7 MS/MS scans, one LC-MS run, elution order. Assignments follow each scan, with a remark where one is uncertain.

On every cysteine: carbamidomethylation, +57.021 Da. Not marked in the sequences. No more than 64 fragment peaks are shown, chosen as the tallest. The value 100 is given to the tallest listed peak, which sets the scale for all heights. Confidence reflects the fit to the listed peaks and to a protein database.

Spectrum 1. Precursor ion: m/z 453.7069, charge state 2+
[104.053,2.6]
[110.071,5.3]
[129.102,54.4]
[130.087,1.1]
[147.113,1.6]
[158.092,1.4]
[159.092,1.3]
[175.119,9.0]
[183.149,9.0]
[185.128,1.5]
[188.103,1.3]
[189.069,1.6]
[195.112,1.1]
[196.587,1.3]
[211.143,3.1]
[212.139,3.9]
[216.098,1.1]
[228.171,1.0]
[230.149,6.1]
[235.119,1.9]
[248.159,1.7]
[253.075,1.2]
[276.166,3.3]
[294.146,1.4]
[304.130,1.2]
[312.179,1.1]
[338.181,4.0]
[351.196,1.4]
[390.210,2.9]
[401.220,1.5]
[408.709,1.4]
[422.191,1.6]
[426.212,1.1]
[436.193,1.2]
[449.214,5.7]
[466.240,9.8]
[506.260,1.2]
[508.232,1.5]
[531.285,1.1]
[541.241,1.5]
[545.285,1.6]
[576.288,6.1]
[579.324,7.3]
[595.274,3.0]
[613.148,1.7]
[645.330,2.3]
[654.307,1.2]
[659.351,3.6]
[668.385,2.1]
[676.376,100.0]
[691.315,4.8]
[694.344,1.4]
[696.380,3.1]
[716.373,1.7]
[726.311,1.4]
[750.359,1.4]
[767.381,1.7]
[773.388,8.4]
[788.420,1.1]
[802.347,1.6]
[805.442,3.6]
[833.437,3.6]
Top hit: NTDWTNR (low)
Assignments: y1-NH3+ (158.09) | W immonium (159.09) | y1+ (175.12) | a2+ (188.10) | b2+ (216.10) | y3+ (390.21) | y4+ (576.29) | y5+ (691.32)

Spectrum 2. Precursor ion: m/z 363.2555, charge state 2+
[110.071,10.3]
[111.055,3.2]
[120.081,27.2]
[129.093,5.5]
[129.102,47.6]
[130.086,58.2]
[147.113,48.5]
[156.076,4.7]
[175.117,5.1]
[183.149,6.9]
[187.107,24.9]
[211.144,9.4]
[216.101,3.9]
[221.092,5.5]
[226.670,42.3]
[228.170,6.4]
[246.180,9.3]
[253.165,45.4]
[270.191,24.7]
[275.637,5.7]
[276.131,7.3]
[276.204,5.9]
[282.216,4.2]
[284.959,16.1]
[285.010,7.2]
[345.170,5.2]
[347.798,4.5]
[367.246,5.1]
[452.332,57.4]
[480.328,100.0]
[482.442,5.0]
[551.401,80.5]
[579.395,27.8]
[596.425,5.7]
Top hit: no reliable match

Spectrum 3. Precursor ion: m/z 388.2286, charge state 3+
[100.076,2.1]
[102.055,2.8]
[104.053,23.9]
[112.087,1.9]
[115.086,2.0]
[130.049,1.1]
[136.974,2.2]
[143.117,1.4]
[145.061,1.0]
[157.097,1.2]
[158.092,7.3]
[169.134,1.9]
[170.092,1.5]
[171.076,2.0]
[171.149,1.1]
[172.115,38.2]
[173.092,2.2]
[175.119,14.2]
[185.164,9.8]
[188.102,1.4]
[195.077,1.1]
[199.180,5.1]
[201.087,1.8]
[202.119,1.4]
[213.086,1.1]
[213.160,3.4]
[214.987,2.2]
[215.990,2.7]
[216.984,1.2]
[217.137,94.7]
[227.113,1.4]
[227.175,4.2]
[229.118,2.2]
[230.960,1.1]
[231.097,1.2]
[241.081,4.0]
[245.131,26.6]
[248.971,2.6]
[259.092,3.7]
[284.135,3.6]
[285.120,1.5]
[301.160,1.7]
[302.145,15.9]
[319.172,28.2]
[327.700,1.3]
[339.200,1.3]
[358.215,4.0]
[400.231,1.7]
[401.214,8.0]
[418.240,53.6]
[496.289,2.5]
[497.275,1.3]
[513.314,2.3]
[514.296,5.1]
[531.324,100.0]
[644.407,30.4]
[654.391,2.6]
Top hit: unknown

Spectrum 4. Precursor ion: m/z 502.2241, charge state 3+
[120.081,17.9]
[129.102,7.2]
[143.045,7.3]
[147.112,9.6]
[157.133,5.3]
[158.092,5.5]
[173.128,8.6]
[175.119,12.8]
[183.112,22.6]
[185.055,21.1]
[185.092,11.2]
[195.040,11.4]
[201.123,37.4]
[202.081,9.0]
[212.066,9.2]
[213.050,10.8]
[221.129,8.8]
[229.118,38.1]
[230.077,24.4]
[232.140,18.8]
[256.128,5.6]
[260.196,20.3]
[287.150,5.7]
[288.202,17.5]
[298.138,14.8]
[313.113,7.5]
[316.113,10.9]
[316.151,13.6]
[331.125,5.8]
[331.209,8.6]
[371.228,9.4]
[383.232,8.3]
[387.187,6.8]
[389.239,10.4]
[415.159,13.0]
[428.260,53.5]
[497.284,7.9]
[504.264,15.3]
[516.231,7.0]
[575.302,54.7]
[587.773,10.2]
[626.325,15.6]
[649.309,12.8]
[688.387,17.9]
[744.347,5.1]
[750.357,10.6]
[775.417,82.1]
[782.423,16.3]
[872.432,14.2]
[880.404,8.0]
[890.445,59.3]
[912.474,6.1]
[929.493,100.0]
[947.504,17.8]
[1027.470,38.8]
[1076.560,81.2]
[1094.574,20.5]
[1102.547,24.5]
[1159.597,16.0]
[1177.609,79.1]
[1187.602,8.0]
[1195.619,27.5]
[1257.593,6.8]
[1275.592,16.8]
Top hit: no peptide assigned

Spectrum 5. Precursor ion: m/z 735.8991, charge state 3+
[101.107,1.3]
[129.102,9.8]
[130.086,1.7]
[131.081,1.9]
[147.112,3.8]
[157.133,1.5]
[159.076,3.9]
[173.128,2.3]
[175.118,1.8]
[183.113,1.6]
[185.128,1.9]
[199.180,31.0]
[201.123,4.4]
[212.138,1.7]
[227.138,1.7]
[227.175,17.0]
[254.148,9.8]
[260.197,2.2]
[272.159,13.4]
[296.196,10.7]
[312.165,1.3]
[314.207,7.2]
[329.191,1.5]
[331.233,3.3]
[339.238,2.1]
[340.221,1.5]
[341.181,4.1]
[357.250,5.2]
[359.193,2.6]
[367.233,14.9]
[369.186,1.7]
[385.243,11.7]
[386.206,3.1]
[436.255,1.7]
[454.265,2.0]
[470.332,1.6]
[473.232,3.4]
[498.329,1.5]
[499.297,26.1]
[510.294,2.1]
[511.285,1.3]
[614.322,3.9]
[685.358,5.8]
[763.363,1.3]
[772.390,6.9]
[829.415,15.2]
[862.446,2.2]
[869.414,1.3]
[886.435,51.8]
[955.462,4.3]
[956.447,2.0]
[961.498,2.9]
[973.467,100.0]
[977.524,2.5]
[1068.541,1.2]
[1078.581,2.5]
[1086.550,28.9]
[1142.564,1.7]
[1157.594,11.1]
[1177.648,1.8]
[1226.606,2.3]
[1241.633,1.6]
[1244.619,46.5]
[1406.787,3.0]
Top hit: no reliable match

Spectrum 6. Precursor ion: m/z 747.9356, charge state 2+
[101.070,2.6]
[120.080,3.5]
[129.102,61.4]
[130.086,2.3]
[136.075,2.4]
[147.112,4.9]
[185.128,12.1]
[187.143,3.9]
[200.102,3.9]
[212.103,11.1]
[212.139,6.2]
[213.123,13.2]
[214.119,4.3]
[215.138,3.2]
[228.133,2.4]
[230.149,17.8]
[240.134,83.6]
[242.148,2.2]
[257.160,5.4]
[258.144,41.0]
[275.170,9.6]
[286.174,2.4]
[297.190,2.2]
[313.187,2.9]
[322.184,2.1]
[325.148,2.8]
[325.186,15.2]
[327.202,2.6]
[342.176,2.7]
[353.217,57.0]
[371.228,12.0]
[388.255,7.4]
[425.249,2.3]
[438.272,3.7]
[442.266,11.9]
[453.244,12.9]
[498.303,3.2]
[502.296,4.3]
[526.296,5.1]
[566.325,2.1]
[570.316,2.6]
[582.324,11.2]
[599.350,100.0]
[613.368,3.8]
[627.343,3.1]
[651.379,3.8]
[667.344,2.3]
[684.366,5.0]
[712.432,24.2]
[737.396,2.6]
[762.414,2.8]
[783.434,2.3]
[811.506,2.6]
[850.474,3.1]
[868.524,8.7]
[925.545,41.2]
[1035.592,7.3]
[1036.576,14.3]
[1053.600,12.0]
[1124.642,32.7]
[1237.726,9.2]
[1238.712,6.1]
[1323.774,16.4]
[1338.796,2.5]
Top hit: EKINIFYKAIQK (very low); else EIKNIFYKAIQK (very low)
The peaks leave doubt about the order of one residue pair.
Assignments (top candidate): Q immonium (101.07) | F immonium (120.08) | y1-H2O+ (129.10) | y1-NH3+ (130.09) | Y immonium (136.08) | y1+ (147.11) | internal AI (185.13) | internal IN (228.13) | a2+ (230.15) | b2-H2O+ (240.13) | internal IQ (242.15) | y2-H2O+ (257.16) | b2+ (258.14) | y2+ (275.17) | internal AIQ (313.19) | b3-H2O+ (353.22) | b3+ (371.23) | y3+ (388.26) | y4-NH3+ (442.27) | b8+ (1036.58) | y9+ (1124.64) | y10+ (1237.73)

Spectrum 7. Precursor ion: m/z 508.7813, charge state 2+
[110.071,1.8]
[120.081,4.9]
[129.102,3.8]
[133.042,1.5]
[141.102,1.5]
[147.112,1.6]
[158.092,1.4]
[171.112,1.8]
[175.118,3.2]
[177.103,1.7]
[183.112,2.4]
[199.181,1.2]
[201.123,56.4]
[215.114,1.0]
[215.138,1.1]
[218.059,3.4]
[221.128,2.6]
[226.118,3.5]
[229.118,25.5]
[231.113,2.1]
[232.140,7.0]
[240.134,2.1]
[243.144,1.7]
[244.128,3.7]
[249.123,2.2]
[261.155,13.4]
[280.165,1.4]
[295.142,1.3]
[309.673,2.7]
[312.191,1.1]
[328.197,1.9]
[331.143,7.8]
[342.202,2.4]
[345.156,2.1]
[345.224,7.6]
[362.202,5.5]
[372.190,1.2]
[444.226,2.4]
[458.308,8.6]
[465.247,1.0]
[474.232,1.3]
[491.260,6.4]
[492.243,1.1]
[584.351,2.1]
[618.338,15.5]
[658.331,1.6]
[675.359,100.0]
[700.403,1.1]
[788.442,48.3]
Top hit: no peptide assigned

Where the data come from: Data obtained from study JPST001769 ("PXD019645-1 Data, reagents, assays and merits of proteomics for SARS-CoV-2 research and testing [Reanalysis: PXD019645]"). Digestion: trypsin. The spectra were recorded on Orbitrap Fusion Lumos.